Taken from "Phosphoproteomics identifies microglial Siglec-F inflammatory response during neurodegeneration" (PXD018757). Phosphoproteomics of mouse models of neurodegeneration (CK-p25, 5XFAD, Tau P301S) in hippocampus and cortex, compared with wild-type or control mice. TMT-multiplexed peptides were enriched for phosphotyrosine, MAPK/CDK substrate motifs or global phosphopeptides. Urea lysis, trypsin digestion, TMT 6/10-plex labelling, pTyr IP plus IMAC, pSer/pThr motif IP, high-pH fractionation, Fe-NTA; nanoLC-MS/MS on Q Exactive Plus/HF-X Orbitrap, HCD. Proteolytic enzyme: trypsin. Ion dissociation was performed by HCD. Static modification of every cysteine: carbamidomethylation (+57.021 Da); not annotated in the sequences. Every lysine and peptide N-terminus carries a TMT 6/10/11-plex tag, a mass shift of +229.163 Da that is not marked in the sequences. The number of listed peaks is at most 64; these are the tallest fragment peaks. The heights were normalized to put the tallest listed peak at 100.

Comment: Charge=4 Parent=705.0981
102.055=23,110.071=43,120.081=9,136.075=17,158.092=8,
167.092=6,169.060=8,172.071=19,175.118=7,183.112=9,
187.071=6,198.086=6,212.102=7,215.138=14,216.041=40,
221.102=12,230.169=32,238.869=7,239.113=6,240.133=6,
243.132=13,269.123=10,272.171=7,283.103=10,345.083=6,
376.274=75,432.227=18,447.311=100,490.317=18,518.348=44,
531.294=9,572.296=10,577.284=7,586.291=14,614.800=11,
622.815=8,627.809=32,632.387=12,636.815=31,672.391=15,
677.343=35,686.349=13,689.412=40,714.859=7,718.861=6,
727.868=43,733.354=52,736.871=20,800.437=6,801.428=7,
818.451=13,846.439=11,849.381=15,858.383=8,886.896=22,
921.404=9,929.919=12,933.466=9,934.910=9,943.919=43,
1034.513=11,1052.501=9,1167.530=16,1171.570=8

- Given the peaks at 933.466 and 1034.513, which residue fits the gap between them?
  The gap comes to 101.047. The residue that fits is threonine (T), residue mass 101.048.

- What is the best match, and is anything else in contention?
  SDVSDISTHTVTY(ph)GNIEGNAAK 98%

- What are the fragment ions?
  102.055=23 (immonium E),110.071=43 (immonium H),120.081=9 (unknown),136.075=17 (immonium Y),158.092=8 (unknown),
167.092=6 (unknown),169.060=8 (internal EG-H2O),172.071=19 (internal GN),175.118=7 (unknown),183.112=9 (unknown),
187.071=6 (internal EG),198.086=6 (unknown),212.102=7 (unknown),215.138=14 (internal IE-CO),216.041=40 (immonium Y(ph)),
221.102=12 (internal TH-H2O),230.169=32 (whole tag),238.869=7 (unknown),239.113=6 (internal TH),240.133=6 (unknown),
243.132=13 (internal IE),269.123=10 (unknown),272.171=7 (unknown),283.103=10 (unknown),345.083=6 (internal TY(ph)),
376.274=75 (y1),432.227=18 (b2),447.311=100 (y2),490.317=18 (unknown),518.348=44 (y3),
531.294=9 (b3),572.296=10 (unknown),577.284=7 (b9-H2O++),586.291=14 (b9++),614.800=11 (unknown),
622.815=8 (unknown),627.809=32 (b10-H2O++),632.387=12 (y4),636.815=31 (b10++),672.391=15 (y5-NH3),
677.343=35 (b11-H2O++),686.349=13 (b11++),689.412=40 (y5),714.859=7 (unknown),718.861=6 (unknown),
727.868=43 (b12-H2O++),733.354=52 (b5),736.871=20 (b12++),800.437=6 (y6-H2O),801.428=7 (y6-NH3),
818.451=13 (y6),846.439=11 (b6),849.381=15 (b13-H2O++),858.383=8 (b13++),886.896=22 (b14++),
921.404=9 (unknown),929.919=12 (unknown),933.466=9 (b7),934.910=9 (b15-H2O++),943.919=43 (b15++),
1034.513=11 (b8),1052.501=9 (unknown),1167.530=16 (unknown),1171.570=8 (b9)